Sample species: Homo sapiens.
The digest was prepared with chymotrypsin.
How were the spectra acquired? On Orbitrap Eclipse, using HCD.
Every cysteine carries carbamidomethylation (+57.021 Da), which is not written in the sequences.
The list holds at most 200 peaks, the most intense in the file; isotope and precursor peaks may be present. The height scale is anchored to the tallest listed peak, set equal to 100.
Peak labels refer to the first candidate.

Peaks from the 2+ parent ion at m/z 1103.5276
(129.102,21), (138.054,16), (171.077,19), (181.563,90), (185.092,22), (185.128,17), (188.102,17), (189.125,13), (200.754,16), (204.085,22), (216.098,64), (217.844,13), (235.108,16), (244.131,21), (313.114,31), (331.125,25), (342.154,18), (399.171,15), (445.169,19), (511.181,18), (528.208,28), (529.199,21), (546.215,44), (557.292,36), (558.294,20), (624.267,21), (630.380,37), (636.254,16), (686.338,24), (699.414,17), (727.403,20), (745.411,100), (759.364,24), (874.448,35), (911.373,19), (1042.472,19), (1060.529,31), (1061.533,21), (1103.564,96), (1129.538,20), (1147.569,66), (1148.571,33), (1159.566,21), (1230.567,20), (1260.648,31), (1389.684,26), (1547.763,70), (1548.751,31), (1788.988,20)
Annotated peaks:
189.125,y2
630.380,y6
745.411,y7
874.448,y8
1060.529,y9
1147.569,y10
1260.648,y11
1389.684,y12
1547.763,y14
216.098,b2
331.125,b3
445.169,b4
546.215,b5
727.403,y7-H2O
1129.538,y10-H2O
686.338,y12-H2O^2
313.114,b3-H2O
528.208,b5-H2O
529.199,b5-NH3
1042.472,b10-NH3
188.102,a2
185.128,internal LA
244.131,internal N[Deamidated]K
1061.533,y9+i
1148.571,y10+i
What it could be:
1) NTDNTLGTEISWEN[Deamidated]KLAEGL - secure
Precursor error: -1.4 ppm | Matched intensity: 57% | Cleavages seen: 13 of 19 | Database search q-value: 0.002 | Source protein: Non-selective voltage-gated ion channel VDAC3 (VDAC3, Q9Y277) | Protein's organism: Homo sapiens | Observed mass: 2205.041 Da | Order not shown by the fragments: N1-T2, G7-T8, K15-E18, G19-L20